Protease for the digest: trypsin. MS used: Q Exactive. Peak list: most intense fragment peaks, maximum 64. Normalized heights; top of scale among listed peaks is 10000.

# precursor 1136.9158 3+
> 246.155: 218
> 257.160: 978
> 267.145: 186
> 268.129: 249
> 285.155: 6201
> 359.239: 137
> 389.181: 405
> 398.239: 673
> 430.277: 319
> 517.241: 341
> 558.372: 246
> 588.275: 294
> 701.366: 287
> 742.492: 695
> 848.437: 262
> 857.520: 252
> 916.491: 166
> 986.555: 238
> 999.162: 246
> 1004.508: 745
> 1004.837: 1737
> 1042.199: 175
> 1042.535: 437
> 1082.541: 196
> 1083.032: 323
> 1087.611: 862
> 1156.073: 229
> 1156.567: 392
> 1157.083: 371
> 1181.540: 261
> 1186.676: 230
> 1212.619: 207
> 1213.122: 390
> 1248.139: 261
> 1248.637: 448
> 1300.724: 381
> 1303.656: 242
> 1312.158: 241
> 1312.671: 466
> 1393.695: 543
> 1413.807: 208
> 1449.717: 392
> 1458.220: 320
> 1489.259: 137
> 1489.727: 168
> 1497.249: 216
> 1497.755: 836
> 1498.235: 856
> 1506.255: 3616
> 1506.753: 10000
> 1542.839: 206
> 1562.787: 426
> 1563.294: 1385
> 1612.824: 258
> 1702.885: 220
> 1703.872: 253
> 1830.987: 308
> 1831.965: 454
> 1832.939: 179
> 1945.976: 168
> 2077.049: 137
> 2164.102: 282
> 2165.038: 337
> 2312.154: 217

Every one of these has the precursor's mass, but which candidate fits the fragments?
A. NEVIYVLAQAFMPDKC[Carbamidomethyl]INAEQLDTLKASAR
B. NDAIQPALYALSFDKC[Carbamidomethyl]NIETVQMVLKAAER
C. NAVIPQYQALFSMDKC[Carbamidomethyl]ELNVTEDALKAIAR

Answer C: NAVIPQYQALFSMDKC[Carbamidomethyl]ELNVTEDALKAIAR.

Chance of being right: 0.99
Fragment ions:
y2	246.16
y3	359.24
y4	430.28
y5	558.37
y7	742.49
y8	857.52
y9	986.56
y10	1087.61
y11	1186.68
y12	1300.72
y13	1413.81
y14	1542.84
y15	1702.89
y16	1830.99
y17	1945.98
y18	2077.05
y19	2164.10
y19++	1082.54
y20++	1156.07
y21++	1212.62
y22++	1248.14
y23++	1312.16
y24++	1393.70
y26++	1506.26
y27++	1562.79
y27+++	1042.20
b3	285.16
b4	398.24
y23-NH3++	1303.66
y26-H2O++	1497.25
y26-NH3++	1497.76
b3-H2O	267.15
b3-NH3	268.13
a3	257.16
int(PQY)	389.18
int(PQYQ)	517.24
int(PQYQA)	588.28
int(PQYQAL)	701.37
y27+++ isotope	1042.54
y20++ isotope	1156.57
y21++ isotope	1213.12
y22++ isotope	1248.64
y26++ isotope	1506.75
y27++ isotope	1563.29